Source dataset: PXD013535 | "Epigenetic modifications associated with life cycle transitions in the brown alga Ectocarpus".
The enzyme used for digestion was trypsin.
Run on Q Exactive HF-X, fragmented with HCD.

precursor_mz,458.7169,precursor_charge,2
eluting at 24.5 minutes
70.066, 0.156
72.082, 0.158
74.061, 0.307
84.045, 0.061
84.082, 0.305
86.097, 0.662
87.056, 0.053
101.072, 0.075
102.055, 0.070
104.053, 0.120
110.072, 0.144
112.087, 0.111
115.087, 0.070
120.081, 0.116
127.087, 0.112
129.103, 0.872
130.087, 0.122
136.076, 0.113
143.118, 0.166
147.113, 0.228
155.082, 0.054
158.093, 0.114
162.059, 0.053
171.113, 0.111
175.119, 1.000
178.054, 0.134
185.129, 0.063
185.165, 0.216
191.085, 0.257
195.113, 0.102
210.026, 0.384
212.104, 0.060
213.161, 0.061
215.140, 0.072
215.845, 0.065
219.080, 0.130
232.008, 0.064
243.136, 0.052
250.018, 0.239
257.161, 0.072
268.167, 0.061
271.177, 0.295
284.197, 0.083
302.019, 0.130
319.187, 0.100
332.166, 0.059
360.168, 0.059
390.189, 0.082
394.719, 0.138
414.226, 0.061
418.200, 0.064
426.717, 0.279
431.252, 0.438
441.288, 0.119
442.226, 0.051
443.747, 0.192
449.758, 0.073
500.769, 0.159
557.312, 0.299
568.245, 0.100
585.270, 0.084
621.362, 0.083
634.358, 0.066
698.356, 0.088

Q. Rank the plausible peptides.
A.
#1 M[+15.9949]ALQM[+15.9949]YK - 0.90

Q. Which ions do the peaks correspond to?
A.
84.045,imm. Q-17
84.082,imm. K-17
86.097,imm. L/I
101.072,imm. Q
104.053,imm. M
129.103,y1-18
130.087,y1-17
136.076,imm. Y
147.113,y1
155.082,b2-64
191.085,a2
219.080,b2
268.167,b3-64
332.166,b3
426.717,parent-64^2
568.245,y4-17
585.270,y4
634.358,y5-64
698.356,y5

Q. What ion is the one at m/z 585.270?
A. The m/z 585.270 peak is y4, meaning the last 4 residues (QMYK), charge 1+.

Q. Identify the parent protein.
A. Uncharacterized protein (Esi_0016_0133, D7FLL6), residues 11 to 17.

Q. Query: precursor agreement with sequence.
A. A theoretical m/z of 458.7170 puts the error at -0.2 ppm.

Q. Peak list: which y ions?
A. y1, y4 and y5.